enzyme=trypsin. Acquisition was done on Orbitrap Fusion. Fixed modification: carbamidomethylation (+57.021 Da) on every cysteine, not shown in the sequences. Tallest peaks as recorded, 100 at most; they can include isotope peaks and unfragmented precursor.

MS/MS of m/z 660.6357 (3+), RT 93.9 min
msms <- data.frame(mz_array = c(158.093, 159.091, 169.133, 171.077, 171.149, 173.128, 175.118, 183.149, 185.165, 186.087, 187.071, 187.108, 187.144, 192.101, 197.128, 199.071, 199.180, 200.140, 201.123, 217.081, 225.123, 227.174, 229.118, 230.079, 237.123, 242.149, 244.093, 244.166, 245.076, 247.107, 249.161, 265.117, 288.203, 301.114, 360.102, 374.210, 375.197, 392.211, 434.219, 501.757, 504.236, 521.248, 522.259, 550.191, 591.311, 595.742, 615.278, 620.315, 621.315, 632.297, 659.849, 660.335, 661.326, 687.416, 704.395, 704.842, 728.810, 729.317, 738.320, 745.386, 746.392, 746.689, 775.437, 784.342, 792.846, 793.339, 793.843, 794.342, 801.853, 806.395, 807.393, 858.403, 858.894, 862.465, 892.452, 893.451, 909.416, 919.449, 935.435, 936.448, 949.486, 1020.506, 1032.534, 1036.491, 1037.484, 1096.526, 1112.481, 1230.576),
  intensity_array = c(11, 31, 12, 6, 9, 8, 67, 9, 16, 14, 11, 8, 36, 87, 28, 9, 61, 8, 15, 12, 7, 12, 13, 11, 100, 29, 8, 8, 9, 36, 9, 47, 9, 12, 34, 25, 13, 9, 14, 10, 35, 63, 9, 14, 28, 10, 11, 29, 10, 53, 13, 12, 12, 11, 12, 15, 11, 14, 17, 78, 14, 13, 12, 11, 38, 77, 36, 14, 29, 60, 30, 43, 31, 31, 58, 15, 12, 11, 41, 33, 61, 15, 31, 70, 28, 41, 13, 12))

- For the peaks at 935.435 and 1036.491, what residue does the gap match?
  The gap comes to 101.056. The residue that fits is threonine (T), residue mass 101.048.

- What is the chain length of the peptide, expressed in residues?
  16 amino acid residues.

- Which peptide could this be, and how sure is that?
  YTIQEDGHTEWVSCVR 99%

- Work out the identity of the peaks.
  m/z 175.118: y1
m/z 434.219: y3
m/z 521.248: y4
m/z 620.315: y5
m/z 806.395: y6
m/z 935.435: y7
m/z 1036.491: y8
m/z 1230.576: y10
m/z 801.853: y13++
m/z 858.403: y14++
m/z 265.117: b2
m/z 158.093: y1-NH3
m/z 728.810: y12-H2O++
m/z 729.317: y12-NH3++
m/z 792.846: y13-H2O++
m/z 793.339: y13-NH3++
m/z 247.107: b2-H2O
m/z 237.123: a2
m/z 159.091: immonium W
m/z 621.315: y5 13C
m/z 793.843: y13-NH3++ 13C
m/z 794.342: y13-NH3++ 13C2
m/z 807.393: y6 13C

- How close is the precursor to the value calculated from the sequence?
  The calculated m/z is 660.6354, so the error is +0.5 ppm.